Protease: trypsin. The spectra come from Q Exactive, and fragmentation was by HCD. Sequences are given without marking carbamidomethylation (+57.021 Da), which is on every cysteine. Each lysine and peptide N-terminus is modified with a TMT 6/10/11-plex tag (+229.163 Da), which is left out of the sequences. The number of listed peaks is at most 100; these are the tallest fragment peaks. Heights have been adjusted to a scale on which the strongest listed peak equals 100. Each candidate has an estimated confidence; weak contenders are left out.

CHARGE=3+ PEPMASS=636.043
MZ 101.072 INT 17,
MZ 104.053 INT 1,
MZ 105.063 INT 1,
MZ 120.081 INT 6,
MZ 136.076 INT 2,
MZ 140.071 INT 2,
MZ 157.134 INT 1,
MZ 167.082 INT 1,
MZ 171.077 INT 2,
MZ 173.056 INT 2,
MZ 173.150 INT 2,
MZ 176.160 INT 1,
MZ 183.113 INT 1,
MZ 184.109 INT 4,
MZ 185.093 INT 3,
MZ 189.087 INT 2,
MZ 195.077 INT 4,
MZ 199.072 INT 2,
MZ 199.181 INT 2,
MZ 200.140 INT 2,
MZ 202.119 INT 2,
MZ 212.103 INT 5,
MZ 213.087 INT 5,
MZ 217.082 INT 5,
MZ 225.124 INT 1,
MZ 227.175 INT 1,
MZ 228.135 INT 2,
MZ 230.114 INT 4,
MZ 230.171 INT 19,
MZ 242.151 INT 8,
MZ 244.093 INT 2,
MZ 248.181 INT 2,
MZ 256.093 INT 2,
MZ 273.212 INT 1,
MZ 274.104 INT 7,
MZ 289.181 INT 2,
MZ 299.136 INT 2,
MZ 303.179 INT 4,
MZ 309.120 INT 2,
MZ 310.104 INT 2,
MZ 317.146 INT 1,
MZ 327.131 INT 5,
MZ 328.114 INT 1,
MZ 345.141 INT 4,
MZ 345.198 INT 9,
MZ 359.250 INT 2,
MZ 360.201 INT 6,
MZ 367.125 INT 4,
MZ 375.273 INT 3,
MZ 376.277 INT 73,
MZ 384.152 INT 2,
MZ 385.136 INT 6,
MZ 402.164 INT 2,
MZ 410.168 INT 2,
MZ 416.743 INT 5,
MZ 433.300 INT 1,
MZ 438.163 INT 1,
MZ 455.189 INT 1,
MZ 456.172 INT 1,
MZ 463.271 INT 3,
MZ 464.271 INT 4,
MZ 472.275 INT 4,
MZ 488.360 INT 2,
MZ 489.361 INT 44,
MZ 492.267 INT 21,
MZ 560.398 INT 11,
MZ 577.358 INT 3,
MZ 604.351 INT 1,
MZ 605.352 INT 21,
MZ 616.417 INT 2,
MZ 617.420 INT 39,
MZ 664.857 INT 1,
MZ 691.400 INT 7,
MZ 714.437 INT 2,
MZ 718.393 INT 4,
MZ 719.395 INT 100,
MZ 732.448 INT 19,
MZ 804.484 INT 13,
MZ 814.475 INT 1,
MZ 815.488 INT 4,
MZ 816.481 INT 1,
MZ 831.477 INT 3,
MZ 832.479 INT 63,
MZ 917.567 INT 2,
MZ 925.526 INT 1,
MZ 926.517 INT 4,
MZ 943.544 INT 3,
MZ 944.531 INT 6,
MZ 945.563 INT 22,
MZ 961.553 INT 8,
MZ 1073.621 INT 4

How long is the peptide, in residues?
13 amino acid residues.

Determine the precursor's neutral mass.
Computed: 1905.107 Da. Method: (m/z − 1.00728) × 3.

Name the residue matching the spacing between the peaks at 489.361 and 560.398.
Gap 71.037: alanine (A), residue mass 71.037.

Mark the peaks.
y1 +K (376.277), y2 +I (489.361), y3 +A (560.398), y4 +G (617.420), y5 +D (732.448), y7 +QT (961.553), b1 +D (345.198), b2 +F (492.267), b3 +L (605.352), b4 +N (719.395), b5 +L (832.479), b6 +L (945.563), b7 +Q (1073.621), y1-NH3 (359.250), y5-H2O (714.437), y6-H2O (815.488), y7-H2O (943.544), y7-NH3 (944.531), y7-H2O(2+) (472.275), b5-H2O (814.475), a2 (464.271), a3 (577.358), a4 (691.400), a5 (804.484), a6 (917.567), internal DG (173.056), internal TD-CO (189.087), internal TD-H2O (199.072), internal LL-CO (199.181), internal LN-CO (200.140), internal QT-CO (202.119), internal QT-H2O (212.103), internal TD (217.082), internal LL (227.175), internal LN (228.135), internal QT (230.114), internal LQ (242.151), internal DGA (244.093), internal TDG-H2O (256.093), internal TDG (274.104), internal QTD-H2O (327.131), internal QTD (345.141), internal QTDG (402.164), imm(Q) (101.072), imm(F) (120.081), intact tag (230.171)

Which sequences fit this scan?
DFLNLLQTDGAIK (very high, 99%)

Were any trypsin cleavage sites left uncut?
Zero.

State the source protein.
Caspase 20, apoptosis-related cysteine peptidase (LOC100702676, A0A669CUP6), residues 72 to 84.

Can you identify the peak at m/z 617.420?
It is y4 at m/z 617.420: the last 4 residues (GAIK), charge 1+.